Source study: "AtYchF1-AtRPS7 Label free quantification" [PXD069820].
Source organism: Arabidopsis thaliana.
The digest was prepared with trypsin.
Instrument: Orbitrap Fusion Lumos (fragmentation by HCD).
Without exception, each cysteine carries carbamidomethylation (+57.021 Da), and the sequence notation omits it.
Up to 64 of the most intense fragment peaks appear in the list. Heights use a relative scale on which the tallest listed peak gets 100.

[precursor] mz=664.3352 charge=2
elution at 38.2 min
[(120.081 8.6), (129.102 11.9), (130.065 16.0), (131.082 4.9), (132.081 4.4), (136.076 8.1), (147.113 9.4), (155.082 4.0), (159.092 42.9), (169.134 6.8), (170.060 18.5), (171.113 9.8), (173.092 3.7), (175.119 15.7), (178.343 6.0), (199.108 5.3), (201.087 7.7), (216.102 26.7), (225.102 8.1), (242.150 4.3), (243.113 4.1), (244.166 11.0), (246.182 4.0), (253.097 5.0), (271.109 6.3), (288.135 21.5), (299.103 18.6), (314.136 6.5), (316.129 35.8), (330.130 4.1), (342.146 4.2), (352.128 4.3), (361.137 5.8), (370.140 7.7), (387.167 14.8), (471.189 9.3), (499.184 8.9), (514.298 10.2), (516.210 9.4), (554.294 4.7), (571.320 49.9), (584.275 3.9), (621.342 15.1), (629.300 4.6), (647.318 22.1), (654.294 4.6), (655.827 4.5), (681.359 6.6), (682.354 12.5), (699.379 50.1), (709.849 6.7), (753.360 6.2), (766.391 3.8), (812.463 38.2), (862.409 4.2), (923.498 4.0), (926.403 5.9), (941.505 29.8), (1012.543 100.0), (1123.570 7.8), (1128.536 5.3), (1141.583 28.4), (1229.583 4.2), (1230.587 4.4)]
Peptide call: WEAEIQGPLER, 99%
Modified residues: none; Elemental formula: C59H90N16O19; Matched intensity: 60%; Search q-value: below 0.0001; Precursor neutral mass: 1326.656 Da
Peak annotations:
[(120.081 8.6) [none], (129.102 11.9) [none], (130.065 16.0) [none], (131.082 4.9) [none], (132.081 4.4) [none], (136.076 8.1) [none], (147.113 9.4) [none], (155.082 4.0) [int. GP], (159.092 42.9) [Imm-W], (169.134 6.8) [none], (170.060 18.5) [none], (171.113 9.8) [none], (173.092 3.7) [int. EA-28], (175.119 15.7) [y1], (178.343 6.0) [none], (199.108 5.3) [none], (201.087 7.7) [int. EA], (216.102 26.7) [none], (225.102 8.1) [none], (242.150 4.3) [int. IQ], (243.113 4.1) [none], (244.166 11.0) [none], (246.182 4.0) [none], (253.097 5.0) [none], (271.109 6.3) [none], (288.135 21.5) [a2], (299.103 18.6) [none], (314.136 6.5) [none], (316.129 35.8) [b2], (330.130 4.1) [int. EAE], (342.146 4.2) [none], (352.128 4.3) [none], (361.137 5.8) [none], (370.140 7.7) [none], (387.167 14.8) [b3], (471.189 9.3) [none], (499.184 8.9) [none], (514.298 10.2) [y4], (516.210 9.4) [b4], (554.294 4.7) [y5-17], (571.320 49.9) [y5], (584.275 3.9) [none], (621.342 15.1) [none], (629.300 4.6) [none], (647.318 22.1) [none], (654.294 4.6) [none], (655.827 4.5) [prec-17^2], (681.359 6.6) [none], (682.354 12.5) [y6-17], (699.379 50.1) [y6], (709.849 6.7) [none], (753.360 6.2) [none], (766.391 3.8) [none], (812.463 38.2) [y7], (862.409 4.2) [none], (923.498 4.0) [y8-18], (926.403 5.9) [none], (941.505 29.8) [y8], (1012.543 100.0) [y9], (1123.570 7.8) [y10-18], (1128.536 5.3) [none], (1141.583 28.4) [y10], (1229.583 4.2) [none], (1230.587 4.4) [none]]